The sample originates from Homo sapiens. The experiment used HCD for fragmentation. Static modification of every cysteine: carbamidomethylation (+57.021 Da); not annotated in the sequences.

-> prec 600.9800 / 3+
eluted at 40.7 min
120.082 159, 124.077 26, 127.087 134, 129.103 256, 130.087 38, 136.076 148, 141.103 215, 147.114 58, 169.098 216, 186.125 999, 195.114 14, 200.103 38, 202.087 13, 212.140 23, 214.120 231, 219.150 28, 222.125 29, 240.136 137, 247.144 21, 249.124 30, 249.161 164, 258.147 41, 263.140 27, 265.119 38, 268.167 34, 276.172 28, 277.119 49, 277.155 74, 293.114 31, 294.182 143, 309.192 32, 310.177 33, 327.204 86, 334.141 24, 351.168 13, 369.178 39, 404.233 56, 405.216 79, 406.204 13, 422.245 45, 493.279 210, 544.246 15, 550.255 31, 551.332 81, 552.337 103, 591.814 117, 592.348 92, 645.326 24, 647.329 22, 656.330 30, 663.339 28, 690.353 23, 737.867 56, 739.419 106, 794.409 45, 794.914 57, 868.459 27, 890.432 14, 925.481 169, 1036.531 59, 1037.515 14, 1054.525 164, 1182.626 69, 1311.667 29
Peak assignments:
147.114 → y1
294.182 → y2
422.245 → y3
493.279 → y4
247.144 → y4++
592.348 → y5
739.419 → y6
868.459 → y7
925.481 → y8
1054.525 → y9
1182.626 → y10
591.814 → y10++
1311.667 → y11
656.330 → y11++
737.867 → y12++
794.409 → y13++
214.120 → b2
327.204 → b3
690.353 → b12++
129.103 → y1-H2O
130.087 → y1-NH3
276.172 → y2-H2O
277.155 → y2-NH3
404.233 → y3-H2O
405.216 → y3-NH3
647.329 → y11-H2O++
309.192 → b3-H2O
310.177 → b3-NH3
186.125 → a2
200.103 → AQ internal
240.136 → EK-H2O internal
249.124 → EF-CO internal
258.147 → EK internal
265.119 → YE-CO internal
277.119 → EF internal
293.114 → YE internal
334.141 → GEF internal
550.255 → YEKE internal
120.082 → imm F
136.076 → imm Y
794.914 → y13++ isotope
Potential peptides:
1. NVLYEKEGEFVAQFK: 99%
Chemical formula: C84H125N19O25
Calculated monoisotopic mass: 1799.9094 Da
Precursor error: +4.9 ppm
Matched intensity: 76%
From protein: Proliferation-associated protein 2G4 (PA2G4, Q9UQ80)
Protein positions: 306-320
Measured neutral mass: 1799.918 Da
Order not fixed by the main ion series: N1-V2